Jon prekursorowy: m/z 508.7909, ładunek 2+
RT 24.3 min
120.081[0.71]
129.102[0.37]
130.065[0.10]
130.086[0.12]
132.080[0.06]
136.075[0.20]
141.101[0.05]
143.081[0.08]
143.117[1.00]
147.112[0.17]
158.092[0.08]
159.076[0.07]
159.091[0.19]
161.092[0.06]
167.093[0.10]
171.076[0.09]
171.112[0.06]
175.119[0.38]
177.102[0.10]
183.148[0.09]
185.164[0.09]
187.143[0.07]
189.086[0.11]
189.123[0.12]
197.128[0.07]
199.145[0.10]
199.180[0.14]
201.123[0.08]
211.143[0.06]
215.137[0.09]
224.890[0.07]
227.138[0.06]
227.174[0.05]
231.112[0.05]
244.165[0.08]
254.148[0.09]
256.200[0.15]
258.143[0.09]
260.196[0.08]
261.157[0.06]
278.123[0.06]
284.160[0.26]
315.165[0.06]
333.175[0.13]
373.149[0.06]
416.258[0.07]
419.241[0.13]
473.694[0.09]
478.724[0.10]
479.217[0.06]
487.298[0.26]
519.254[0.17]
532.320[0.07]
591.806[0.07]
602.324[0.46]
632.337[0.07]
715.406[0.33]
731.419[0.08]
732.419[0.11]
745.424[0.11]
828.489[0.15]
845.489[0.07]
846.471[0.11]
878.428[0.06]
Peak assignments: 158.092 y1-NH3+ | 161.092 a2+ | 171.076 b2-H2O+ | 175.119 y1+ | 189.086 b2+ | 284.160 b3-H2O+ | 416.258 y4+ | 487.298 y5+ | 602.324 y6+ | 715.406 y7+ | 828.489 y8+
Suggested sequence: STLIDALAGR (confidence 0.50); STLLDALAGR (confidence 0.50)

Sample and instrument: The sample was sourced from Arabidopsis thaliana. Recorded for this sample: material: anthers; time: flower stage 12-15; extract: immunoprecipitate. Proteolysis: trypsin. Precursors were fragmented using HCD; instrument: LTQ.